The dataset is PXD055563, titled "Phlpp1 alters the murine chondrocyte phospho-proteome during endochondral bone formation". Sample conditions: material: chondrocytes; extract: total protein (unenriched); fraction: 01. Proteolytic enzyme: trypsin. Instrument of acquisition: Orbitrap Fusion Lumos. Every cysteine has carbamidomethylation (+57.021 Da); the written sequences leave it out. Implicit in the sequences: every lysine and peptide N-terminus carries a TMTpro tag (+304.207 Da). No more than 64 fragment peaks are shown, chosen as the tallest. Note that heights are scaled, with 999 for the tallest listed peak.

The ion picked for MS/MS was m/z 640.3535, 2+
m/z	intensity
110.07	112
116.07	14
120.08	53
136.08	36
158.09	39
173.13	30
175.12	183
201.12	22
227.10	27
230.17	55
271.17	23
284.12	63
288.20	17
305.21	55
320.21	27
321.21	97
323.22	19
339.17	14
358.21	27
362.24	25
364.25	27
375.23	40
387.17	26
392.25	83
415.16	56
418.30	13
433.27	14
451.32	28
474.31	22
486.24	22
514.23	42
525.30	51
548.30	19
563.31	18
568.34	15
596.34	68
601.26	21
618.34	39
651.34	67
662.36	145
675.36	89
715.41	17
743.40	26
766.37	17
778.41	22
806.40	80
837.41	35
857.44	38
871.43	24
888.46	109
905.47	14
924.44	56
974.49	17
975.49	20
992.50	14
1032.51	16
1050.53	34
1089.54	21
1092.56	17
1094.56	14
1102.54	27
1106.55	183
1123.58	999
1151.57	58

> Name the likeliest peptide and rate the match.
SPEGMVSLR, 99%

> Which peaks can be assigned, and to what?
- y1-NH3, 158.09
- y1, 175.12
- y2-NH3, 271.17
- int. PEG, 284.12
- y2, 288.20
- intact tag, 305.21
- y3-NH3, 358.21
- a1, 364.25
- y3, 375.23
- b1, 392.25
- int. PEGM, 415.16
- y4, 474.31
- int. PEGMV, 514.23
- int. PEGMVS, 601.26
- b3, 618.34
- y6, 662.36
- b4, 675.36
- a5, 778.41
- b5, 806.40
- y8-NH3, 871.43
- y8, 888.46
- b6, 905.47
- b7-H2O, 974.49
- b7-H2O iso1, 975.49
- b7, 992.50